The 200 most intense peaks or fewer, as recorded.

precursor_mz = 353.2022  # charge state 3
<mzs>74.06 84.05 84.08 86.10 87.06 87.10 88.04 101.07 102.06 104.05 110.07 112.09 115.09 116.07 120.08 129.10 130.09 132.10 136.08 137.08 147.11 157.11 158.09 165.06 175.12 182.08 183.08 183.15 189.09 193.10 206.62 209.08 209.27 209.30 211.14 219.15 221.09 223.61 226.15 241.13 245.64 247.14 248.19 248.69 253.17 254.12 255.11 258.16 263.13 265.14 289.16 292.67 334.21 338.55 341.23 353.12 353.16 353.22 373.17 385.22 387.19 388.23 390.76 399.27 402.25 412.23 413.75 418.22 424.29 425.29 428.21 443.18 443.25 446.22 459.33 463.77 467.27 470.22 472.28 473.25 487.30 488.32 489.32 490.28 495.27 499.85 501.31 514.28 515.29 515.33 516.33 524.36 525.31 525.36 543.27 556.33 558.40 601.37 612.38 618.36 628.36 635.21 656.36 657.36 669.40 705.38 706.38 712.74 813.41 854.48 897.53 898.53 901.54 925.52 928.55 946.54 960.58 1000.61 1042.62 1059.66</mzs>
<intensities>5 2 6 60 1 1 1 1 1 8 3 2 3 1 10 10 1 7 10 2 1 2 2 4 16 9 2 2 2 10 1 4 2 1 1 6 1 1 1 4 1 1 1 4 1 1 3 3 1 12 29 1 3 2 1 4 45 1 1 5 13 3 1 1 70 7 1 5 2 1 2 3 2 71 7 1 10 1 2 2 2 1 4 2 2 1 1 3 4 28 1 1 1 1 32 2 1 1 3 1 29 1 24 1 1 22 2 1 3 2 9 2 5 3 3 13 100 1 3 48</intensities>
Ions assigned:
mz,ion
74.06,a1
86.10,imm(L/I)
87.06,imm(N)
87.10,imm(L/I)+i
104.05,imm(M)
112.09,imm(R-NH3)
157.11,y1-H2O
158.09,y1-NH3
175.12,y1
183.15,int(PL-CO)
211.14,int(PL)
223.61,b4^2
241.13,b2-NH3
258.16,b2
263.13,b5-H2O^2
289.16,y2
385.22,b7^2
402.25,y3
418.22,a4
428.21,b4-H2O
446.22,b4
515.33,y4
516.33,y4+i
543.27,b5
612.38,y5
628.36,a6
656.36,b6
657.36,b6+i
669.40,y6
Rank 1: TRMGPLINR
How sure: 0.99
Error: -1.4 ppm; Matched intensity: 46%; Cleavages seen: 7 of 8; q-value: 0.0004; Protein match: 4-trimethylaminobutyraldehyde dehydrogenase (ALDH9A1, P49189); Protein positions: 325-333; Protein's organism: Homo sapiens; Observed mass: 1056.585 Da; Order taken from the database: T1-R2

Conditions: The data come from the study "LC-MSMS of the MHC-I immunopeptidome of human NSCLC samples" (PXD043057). The sample was obtained from Homo sapiens. The peptides went into the measurement without being digested by a protease. What were the spectra measured on? orbitrap.